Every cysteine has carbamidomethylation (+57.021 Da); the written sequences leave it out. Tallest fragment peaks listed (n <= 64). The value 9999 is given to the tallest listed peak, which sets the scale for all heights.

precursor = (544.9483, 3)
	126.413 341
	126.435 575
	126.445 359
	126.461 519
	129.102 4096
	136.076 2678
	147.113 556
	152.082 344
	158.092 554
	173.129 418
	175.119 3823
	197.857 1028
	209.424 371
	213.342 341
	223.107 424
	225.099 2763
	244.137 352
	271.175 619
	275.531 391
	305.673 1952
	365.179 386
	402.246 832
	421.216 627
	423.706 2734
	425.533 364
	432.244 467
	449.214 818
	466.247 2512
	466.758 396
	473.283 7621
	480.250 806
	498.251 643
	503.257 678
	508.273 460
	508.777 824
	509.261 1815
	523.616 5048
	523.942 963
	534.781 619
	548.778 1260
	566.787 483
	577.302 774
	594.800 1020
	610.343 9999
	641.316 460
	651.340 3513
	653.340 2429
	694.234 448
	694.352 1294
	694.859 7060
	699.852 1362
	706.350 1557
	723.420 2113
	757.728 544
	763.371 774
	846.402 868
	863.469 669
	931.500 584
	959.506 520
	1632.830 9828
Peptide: REYKEGM[Oxidation]IHANIR (confident)
Modifications: oxidation on M7
Error: +1.8 ppm
Backbone bonds with an ion: 9 of 12
Measured neutral mass: 1631.823 Da
Residues whose order the peaks leave open: R1-Y3, N11-I12
Peak identities:
136.076,immonium Y
158.092,y1-NH3
175.119,y1
271.175,y2-NH3
305.673,y5++
402.246,y3
421.216,a3
449.214,b3
473.283,y4
523.616,prec-CH4SO+++
577.302,b4
610.343,y5
706.350,b5
723.420,y6
763.371,b6
1632.830,prec

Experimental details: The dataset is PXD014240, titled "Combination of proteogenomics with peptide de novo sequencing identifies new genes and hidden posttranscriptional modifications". Organism(s): Sordaria macrospora. The sample: strain: R19027 (wild type); genotype: wild type; genome: PRJNA391581; material: mycelium; time: 7 days; medium: BMM liquid medium; method: trypsin digestion, pH 8. enzyme=trypsin.